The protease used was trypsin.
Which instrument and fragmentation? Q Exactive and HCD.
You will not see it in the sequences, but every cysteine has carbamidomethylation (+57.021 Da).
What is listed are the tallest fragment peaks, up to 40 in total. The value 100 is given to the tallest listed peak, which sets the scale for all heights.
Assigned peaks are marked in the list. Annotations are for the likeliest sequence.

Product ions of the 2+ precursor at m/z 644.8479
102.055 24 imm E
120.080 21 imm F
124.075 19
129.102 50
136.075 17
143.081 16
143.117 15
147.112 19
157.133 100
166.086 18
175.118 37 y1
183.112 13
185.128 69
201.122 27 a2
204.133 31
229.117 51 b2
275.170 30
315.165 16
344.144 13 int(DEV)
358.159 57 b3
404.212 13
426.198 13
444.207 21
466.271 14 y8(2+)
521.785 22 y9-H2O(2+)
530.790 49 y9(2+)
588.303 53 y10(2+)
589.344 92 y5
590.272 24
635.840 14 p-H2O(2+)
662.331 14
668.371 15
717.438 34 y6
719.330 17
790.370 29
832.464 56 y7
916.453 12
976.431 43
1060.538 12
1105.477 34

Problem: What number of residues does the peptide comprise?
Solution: Number of residues: 11.

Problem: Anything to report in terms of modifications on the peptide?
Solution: No modification to report.

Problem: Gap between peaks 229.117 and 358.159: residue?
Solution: Gap 129.042: glutamate (E), residue mass 129.043.

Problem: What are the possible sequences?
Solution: IDEVDKPGFIR (0.99)